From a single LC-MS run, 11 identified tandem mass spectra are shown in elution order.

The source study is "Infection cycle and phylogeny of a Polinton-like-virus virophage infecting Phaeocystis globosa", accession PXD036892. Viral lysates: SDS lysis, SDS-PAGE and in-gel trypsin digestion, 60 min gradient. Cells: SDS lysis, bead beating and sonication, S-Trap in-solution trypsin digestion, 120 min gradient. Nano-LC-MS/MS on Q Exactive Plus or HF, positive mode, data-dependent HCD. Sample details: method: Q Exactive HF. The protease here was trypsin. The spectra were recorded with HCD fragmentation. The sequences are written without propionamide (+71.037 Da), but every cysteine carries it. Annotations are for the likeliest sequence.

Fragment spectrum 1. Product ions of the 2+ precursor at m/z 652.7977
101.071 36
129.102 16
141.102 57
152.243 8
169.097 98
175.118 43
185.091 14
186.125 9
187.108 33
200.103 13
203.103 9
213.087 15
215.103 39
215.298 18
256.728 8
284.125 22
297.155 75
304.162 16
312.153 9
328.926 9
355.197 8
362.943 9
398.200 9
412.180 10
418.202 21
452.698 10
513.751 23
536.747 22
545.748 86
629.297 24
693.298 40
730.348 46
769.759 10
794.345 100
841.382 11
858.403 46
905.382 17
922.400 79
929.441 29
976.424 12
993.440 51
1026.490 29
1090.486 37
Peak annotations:
* 175.118 = y1+ +R
* 304.162 = y2+ +E
* 418.202 = y3+ +N
* 693.298 = y5+ +M[Oxidation]Q
* 794.345 = y6+ +T
* 922.400 = y7+ +Q
* 993.440 = y8+ +A
* 1090.486 = y9+ +P
* 545.748 = y9++
* 215.103 = b2+ +VD
* 312.153 = b3+ +P
* 629.297 = y5-CH4SO+
* 730.348 = y6-CH4SO+
* 858.403 = y7-CH4SO+
* 905.382 = y7-NH3+
* 452.698 = y7-H2O++
* 929.441 = y8-CH4SO+
* 976.424 = y8-NH3+
* 1026.490 = y9-CH4SO+
* 513.751 = y9-CH4SO++
* 536.747 = y9-H2O++
* 187.108 = a2+
* 141.102 = internal PA-CO
* 169.097 = internal PA
* 185.091 = internal DP-CO
* 200.103 = internal AQ
* 213.087 = internal DP
* 284.125 = internal DPA
* 297.155 = internal PAQ
* 398.200 = internal PAQT
* 412.180 = internal DPAQ
* 101.071 = imm. Q
Proposed sequence: VDPAQTM[Oxidation]QNER
Certainty: very strong
Modified residues: oxidation on M7

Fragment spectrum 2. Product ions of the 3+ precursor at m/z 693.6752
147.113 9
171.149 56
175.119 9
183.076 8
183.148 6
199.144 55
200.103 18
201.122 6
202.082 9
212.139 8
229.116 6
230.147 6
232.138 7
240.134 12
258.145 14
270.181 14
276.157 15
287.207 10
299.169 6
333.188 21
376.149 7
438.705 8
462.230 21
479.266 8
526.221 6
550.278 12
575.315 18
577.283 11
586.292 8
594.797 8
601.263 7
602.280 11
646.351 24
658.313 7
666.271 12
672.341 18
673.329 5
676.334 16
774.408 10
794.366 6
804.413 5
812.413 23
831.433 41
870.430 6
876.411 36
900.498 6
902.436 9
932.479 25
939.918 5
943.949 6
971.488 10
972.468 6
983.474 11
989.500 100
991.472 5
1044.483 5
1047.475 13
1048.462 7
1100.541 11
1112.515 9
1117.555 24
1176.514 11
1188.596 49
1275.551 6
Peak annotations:
* 147.113 = y1+ +K
* 276.157 = y2+ +E
* 666.271 = y5+ +M[Oxidation]QD
* 876.411 = y7+ +PI
* 438.705 = y7++
* 1047.475 = y9+ +GN
* 1176.514 = y10+ +E
* 676.334 = b6+
* 804.413 = b7+ +K
* 902.436 = b16++
* 258.145 = y2-H2O+
* 602.280 = y5-CH4SO+
* 812.413 = y7-CH4SO+
* 983.474 = y9-CH4SO+
* 1112.515 = y10-CH4SO+
* 212.139 = b2-CH4SO+
* 658.313 = b6-H2O+
* 672.341 = prec-CH4SO+++
Proposed sequence: KM[Oxidation]EVATKVEGNPIM[Oxidation]QDEK
Certainty: strong
Modified residues: oxidation on M2 and oxidation on M14

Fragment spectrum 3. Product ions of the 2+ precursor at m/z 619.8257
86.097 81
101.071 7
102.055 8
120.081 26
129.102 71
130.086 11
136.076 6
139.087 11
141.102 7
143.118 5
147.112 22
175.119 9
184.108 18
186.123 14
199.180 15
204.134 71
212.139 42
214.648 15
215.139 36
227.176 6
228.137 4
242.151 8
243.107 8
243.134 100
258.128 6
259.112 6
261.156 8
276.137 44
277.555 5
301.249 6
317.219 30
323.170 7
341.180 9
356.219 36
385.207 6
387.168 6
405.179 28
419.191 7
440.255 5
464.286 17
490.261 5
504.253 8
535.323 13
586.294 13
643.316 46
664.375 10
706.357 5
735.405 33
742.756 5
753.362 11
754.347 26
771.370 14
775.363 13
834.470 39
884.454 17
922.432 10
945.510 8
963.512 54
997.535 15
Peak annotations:
* 147.112 = y1+ +K
* 204.134 = y2+ +G
* 317.219 = y3+ +L
* 464.286 = y4+ +F
* 535.323 = y5+ +A
* 735.405 = y7+ +AE
* 834.470 = y8+ +V
* 963.512 = y9+ +E
* 276.137 = b2+ +M[Oxidation]K
* 405.179 = b3+ +E
* 504.253 = b4+ +V
* 775.363 = b7+ +AEA
* 922.432 = b8+ +F
* 129.102 = y1-H2O+
* 130.086 = y1-NH3+
* 186.123 = y2-H2O+
* 945.510 = y9-H2O+
* 212.139 = b2-CH4SO+
* 258.128 = b2-H2O+
* 259.112 = b2-NH3+
* 341.180 = b3-CH4SO+
* 387.168 = b3-H2O+
* 419.191 = internal AEAF
* 86.097 = imm. L/I
* 102.055 = imm. E
* 120.081 = imm. F
Proposed sequence: M[Oxidation]KEVAEAFLGK
Certainty: very strong
Modified residues: oxidation on M1

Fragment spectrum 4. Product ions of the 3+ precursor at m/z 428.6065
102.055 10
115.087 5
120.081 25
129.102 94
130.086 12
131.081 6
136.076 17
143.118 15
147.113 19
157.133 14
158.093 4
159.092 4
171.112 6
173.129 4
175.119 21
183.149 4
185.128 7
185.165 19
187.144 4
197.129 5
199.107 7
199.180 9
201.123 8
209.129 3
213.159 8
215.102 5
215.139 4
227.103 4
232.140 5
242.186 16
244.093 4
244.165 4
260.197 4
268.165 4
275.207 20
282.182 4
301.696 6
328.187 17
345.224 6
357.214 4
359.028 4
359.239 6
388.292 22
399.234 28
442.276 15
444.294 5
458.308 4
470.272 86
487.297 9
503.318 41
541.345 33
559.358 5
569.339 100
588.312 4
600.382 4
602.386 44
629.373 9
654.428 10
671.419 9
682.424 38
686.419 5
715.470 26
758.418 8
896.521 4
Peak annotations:
* 147.113 = y1+ +K
* 275.207 = y2+ +K
* 388.292 = y3+ +L
* 503.318 = y4+ +D
* 602.386 = y5+ +V
* 301.696 = y5++
* 715.470 = y6+ +L
* 399.234 = b3+ +RLE
* 470.272 = b4+ +A
* 569.339 = b5+ +V
* 682.424 = b6+ +L
* 896.521 = b8+ +VD
* 129.102 = y1-H2O+
* 130.086 = y1-NH3+
* 442.276 = a4+
* 541.345 = a5+
* 654.428 = a6+
* 143.118 = internal AV-CO
* 171.112 = internal AV
* 185.165 = internal VL-CO
* 213.159 = internal VL
* 215.102 = internal VD
* 242.186 = internal LK
* 328.187 = internal LVD
* 357.214 = internal DLK
* 102.055 = imm. E
Proposed sequence: RLEAVLVDLKK
Certainty: very strong
Modified residues: none

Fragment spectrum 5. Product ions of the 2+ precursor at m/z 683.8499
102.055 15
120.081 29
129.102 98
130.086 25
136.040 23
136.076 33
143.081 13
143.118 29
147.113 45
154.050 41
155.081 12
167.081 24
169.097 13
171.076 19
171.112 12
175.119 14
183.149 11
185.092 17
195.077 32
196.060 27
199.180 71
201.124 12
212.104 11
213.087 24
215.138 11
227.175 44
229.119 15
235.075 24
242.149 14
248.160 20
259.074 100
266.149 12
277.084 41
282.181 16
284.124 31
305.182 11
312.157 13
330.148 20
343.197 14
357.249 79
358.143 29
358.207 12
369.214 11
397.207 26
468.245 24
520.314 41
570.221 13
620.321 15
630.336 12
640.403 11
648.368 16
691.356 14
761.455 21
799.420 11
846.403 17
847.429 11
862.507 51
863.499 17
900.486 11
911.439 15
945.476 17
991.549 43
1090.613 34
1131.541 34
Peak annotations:
* 147.113 = y1+ +K
* 357.249 = y3+ +PL
* 520.314 = y4+ +Y
* 648.368 = y5+ +Q
* 761.455 = y6+ +L
* 862.507 = y7+ +T
* 991.549 = y8+ +E
* 1090.613 = y9+ +V
* 277.084 = b2+ +EM[Oxidation]
* 129.102 = y1-H2O+
* 130.086 = y1-NH3+
* 213.087 = b2-CH4SO+
* 259.074 = b2-H2O+
* 312.157 = b3-CH4SO+
* 358.143 = b3-H2O+
* 102.055 = a1+
* 343.197 = internal TLQ
* 136.076 = imm. Y
Proposed sequence: EM[Oxidation]VETLQYPLK
Certainty: very strong
Modified residues: oxidation on M2

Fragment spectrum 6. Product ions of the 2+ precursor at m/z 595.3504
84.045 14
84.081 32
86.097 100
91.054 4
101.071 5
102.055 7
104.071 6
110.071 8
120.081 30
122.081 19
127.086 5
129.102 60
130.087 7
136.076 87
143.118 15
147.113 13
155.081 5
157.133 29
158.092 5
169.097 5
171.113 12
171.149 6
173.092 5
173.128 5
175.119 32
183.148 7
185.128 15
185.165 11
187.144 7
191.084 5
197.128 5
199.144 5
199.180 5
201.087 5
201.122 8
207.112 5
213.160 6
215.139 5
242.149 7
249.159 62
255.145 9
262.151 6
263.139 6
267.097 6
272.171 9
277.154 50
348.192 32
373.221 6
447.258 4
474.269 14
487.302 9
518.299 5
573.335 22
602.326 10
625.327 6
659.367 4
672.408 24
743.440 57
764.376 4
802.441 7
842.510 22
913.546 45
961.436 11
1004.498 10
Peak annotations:
* 175.119 = y1+ +R
* 272.171 = y2+ +P
* 373.221 = y3+ +T
* 474.269 = y4+ +T
* 573.335 = y5+ +V
* 672.408 = y6+ +V
* 743.440 = y7+ +A
* 842.510 = y8+ +V
* 913.546 = y9+ +A
* 277.154 = b2+ +YL
* 348.192 = b3+ +A
* 447.258 = b4+ +V
* 518.299 = b5+ +A
* 158.092 = y1-NH3+
* 255.145 = y2-NH3+
* 249.159 = a2+
* 143.118 = internal AV-CO
* 157.133 = internal LA-CO
* 171.113 = internal AV
* 171.149 = internal VV-CO
* 173.128 = internal VT-CO
* 185.128 = internal LA
* 199.144 = internal VV
* 201.122 = internal VT
* 242.149 = internal AVA
* 86.097 = imm. L/I
* 136.076 = imm. Y
Proposed sequence: YLAVAVVTTPR
Certainty: very strong
Modified residues: none

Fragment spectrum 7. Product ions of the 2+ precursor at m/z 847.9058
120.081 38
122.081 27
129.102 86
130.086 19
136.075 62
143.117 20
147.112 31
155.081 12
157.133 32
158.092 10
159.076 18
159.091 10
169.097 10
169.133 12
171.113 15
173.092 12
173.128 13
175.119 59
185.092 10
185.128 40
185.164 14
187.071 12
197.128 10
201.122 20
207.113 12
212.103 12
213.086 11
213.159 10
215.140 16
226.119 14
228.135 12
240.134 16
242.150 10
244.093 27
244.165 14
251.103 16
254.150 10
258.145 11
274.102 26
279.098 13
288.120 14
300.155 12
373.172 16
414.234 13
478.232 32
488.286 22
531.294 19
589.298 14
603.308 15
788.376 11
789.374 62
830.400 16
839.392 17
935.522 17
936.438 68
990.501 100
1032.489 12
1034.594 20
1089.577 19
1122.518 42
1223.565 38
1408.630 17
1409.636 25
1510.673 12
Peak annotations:
* 175.119 = y1+ +R
* 488.286 = y4+ +AIE
* 603.308 = y5+ +D
* 789.374 = y7+ +GE
* 936.438 = y8+ +F
* 1122.518 = y9+ +W
* 1223.565 = y10+ +T
* 1409.636 = y12+ +GE
* 1510.673 = y13+ +T
* 185.128 = b2+ +IA
* 158.092 = y1-NH3+
* 157.133 = a2+
* 839.392 = prec-NH3++
* 288.120 = internal TGE
* 300.155 = internal DAI
* 120.081 = imm. F
* 159.091 = imm. W
Proposed sequence: IATGETWFGEDAIER
Certainty: very strong
Modified residues: none

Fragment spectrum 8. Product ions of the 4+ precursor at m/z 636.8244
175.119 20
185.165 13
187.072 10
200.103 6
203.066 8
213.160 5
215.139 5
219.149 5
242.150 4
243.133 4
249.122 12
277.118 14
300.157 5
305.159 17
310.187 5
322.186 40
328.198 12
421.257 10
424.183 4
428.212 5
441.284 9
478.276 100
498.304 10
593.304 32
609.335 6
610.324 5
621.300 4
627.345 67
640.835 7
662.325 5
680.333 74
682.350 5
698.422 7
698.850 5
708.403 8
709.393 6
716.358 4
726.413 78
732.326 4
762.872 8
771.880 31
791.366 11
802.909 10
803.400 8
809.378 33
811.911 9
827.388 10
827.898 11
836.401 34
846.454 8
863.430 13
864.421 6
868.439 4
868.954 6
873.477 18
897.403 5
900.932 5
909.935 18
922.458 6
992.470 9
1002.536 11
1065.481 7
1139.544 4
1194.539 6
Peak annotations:
* 175.119 = y1+ +R
* 322.186 = y2+ +F
* 421.257 = y3+ +V
* 478.276 = y4+ +G
* 593.304 = y5+ +D
* 680.333 = y6+ +S
* 809.378 = y7+ +E
* 922.458 = y8+ +L
* 640.835 = y11++ +RTT
* 771.880 = y13++ +FD
* 836.401 = y14++ +E
* 909.935 = y15++ +F
* 328.198 = b3+ +KAQ
* 441.284 = b4+ +L
* 498.304 = b5+ +G
* 627.345 = b6+ +E
* 726.413 = b7+ +V
* 873.477 = b8+ +F
* 811.911 = b14++
* 305.159 = y2-NH3+
* 662.325 = y6-H2O+
* 791.366 = y7-H2O+
* 762.872 = y13-H2O++
* 827.388 = y14-H2O++
* 900.932 = y15-H2O++
* 310.187 = b3-H2O+
* 609.335 = b6-H2O+
* 610.324 = b6-NH3+
* 708.403 = b7-H2O+
* 709.393 = b7-NH3+
* 802.909 = b14-H2O++
* 803.400 = b14-NH3++
* 698.422 = a7+
* 187.072 = internal GE
* 200.103 = internal AQ
* 203.066 = internal SD
* 215.139 = internal TL
* 242.150 = internal QL
* 243.133 = internal LE
* 249.122 = internal FE-CO
* 277.118 = internal FE
* 300.157 = internal LGE
* 424.183 = internal FEF
* 428.212 = internal QLGE
Proposed sequence: KAQLGEVFEFDRTTLESDGVFR
Certainty: very strong
Modified residues: none

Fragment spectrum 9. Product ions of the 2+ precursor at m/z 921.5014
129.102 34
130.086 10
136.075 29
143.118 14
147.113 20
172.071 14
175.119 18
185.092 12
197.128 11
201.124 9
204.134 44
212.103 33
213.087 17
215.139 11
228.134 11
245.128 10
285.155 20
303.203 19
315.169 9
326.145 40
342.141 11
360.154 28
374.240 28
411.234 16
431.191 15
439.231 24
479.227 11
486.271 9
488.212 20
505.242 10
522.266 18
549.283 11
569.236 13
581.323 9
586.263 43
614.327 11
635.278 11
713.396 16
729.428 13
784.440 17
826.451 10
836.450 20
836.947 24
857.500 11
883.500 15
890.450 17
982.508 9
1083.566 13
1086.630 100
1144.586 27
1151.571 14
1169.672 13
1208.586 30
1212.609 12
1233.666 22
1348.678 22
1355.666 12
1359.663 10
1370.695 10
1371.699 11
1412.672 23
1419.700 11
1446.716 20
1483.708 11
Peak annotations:
* 147.113 = y1+ +K
* 204.134 = y2+ +G
* 303.203 = y3+ +V
* 374.240 = y4+ +A
* 729.428 = y7+ +QQV
* 1086.630 = y10+ +PFI
* 1233.666 = y11+ +M[Oxidation]
* 836.450 = y15++
* 129.102 = y1-H2O+
* 130.086 = y1-NH3+
* 1169.672 = y11-CH4SO+
* 479.227 = b5-NH3+
* 143.118 = a2+
* 228.134 = internal AVG
* 326.145 = internal PNN
* 439.231 = internal IPNN
* 486.271 = internal PFIQ
* 586.263 = internal PNNLM[Oxidation]
* 614.327 = internal PFIQQ
* 713.396 = internal PFIQQV
* 836.947 = y15++ isotope
Proposed sequence: GIPNNLM[Oxidation]PFIQQVAVGK
Certainty: very strong
Modified residues: oxidation on M7

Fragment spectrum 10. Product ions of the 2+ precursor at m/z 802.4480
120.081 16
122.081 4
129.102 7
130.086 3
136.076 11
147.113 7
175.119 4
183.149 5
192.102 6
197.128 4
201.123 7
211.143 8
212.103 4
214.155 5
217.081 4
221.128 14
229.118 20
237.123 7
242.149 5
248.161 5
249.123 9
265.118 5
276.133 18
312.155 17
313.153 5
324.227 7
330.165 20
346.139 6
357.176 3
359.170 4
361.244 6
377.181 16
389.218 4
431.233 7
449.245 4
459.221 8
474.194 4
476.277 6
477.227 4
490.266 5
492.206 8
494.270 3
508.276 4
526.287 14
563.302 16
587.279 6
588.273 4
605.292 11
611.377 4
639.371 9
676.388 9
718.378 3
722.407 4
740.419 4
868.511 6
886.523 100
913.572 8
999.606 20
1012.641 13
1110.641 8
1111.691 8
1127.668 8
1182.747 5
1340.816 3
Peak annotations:
* 147.113 = y1+ +K
* 248.161 = y2+ +T
* 361.244 = y3+ +L
* 563.302 = y5+ +SD
* 676.388 = y6+ +L
* 886.523 = y8+ +PL
* 999.606 = y9+ +I
* 1127.668 = y10+ +Q
* 229.118 = b2+ +LD
* 330.165 = b3+ +T
* 605.292 = b5+ +FQ
* 718.378 = b6+ +I
* 129.102 = y1-H2O+
* 130.086 = y1-NH3+
* 868.511 = y8-H2O+
* 312.155 = b3-H2O+
* 459.221 = b4-H2O+
* 587.279 = b5-H2O+
* 201.123 = a2+
* 183.149 = internal IP-CO
* 211.143 = internal IP
* 214.155 = internal QI-CO
* 217.081 = internal DT
* 221.128 = internal TF-CO
* 242.149 = internal QI
* 249.123 = internal TF
* 276.133 = internal FQ
* 324.227 = internal IPL
* 359.170 = internal TFQ-H2O
* 377.181 = internal TFQ
* 389.218 = internal FQI
* 490.266 = internal TFQI
* 492.206 = internal DTFQ
* 526.287 = internal PLLSD
* 639.371 = internal PLLSDL
* 120.081 = imm. F
Proposed sequence: LDTFQIPLLSDLTK
Certainty: very strong
Modified residues: none

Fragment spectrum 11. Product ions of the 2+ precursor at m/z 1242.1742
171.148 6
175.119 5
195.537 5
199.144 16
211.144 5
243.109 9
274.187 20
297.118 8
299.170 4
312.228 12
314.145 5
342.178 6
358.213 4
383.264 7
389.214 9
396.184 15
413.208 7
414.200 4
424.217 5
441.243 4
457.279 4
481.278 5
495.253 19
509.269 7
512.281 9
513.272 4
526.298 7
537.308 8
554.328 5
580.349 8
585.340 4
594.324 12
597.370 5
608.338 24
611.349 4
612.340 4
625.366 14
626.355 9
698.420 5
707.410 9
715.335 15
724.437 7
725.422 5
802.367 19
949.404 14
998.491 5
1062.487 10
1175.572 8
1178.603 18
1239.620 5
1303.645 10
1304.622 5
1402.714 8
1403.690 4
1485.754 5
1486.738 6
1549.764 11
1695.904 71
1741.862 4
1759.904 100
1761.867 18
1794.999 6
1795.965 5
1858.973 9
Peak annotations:
* 175.119 = y1+ +R
* 274.187 = y2+ +V
* 389.214 = y3+ +D
* 715.335 = y6+ +PND
* 802.367 = y7+ +S
* 949.404 = y8+ +M[Oxidation]
* 1062.487 = y9+ +L
* 1175.572 = y10+ +L
* 1549.764 = y13+ +FVQ
* 1759.904 = y15+ +PI
* 1858.973 = y16+ +V
* 199.144 = b2+ +VV
* 312.228 = b3+ +I
* 383.264 = b4+ +A
* 554.328 = b6+ +NG
* 625.366 = b7+ +A
* 724.437 = b8+ +V
* 998.491 = y9-CH4SO+
* 1695.904 = y15-CH4SO+
* 608.338 = b7-NH3+
* 707.410 = b8-NH3+
* 171.148 = a2+
* 597.370 = a7+
* 211.144 = internal PI
* 243.109 = internal ANG
* 299.170 = internal IAN
* 314.145 = internal ANGA
* 342.178 = internal NGAV
* 358.213 = internal PIF
* 457.279 = internal VPIF
* 585.340 = internal PIFVQ
* 698.420 = internal PIFVQL
Proposed sequence: VVIANGAVPIFVQLLM[Oxidation]SPNDDVR
Certainty: very strong
Modified residues: oxidation on M16